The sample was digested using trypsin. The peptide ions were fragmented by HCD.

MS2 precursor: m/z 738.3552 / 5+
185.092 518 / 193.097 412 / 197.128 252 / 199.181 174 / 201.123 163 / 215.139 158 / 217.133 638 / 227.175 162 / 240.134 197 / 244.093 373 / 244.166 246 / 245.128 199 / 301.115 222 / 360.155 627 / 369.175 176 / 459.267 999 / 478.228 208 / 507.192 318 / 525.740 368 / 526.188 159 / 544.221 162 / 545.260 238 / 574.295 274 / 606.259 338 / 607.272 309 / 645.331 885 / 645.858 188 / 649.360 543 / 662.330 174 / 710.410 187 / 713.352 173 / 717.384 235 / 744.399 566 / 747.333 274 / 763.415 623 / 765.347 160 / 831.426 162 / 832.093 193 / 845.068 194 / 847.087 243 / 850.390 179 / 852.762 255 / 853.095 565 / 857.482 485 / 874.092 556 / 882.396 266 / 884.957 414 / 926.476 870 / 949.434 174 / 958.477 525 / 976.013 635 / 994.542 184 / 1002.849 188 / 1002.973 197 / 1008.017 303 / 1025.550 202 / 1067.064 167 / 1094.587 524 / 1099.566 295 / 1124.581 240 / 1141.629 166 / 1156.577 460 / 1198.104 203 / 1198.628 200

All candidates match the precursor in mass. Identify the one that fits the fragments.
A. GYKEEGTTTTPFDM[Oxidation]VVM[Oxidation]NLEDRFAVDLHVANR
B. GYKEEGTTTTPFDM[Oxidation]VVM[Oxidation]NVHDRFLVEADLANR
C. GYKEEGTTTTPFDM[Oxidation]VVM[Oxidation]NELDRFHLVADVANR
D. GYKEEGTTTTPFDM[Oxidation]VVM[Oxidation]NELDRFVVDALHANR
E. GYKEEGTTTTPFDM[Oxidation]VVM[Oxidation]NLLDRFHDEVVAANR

(C)

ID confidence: high, 99%
Ions assigned:
mz,ion
193.097,a(2)
217.133,int(PF-CO)
244.093,int(NE)
245.128,int(PF)
360.155,int(PFD)
459.267,y(4)
478.228,b(4)
507.192,int(PFDM[Oxidation])
525.740,b(10)-H2O 2+
574.295,y(5)
606.259,int(PFDM[Oxidation]V)
607.272,b(5)
645.331,y(6)
649.360,y(11) 2+
744.399,y(7)
747.333,b(7)-H2O
763.415,y(13) 2+
765.347,b(7)
857.482,y(8)
874.092,y(22) 3+
884.957,y(15) 2+
926.476,y(16)-CH4SO 2+
949.434,b(9)-H2O
958.477,y(16) 2+
976.013,y(17)-CH4SO 2+
994.542,y(9)
1008.017,y(17) 2+
1124.581,y(10)-NH3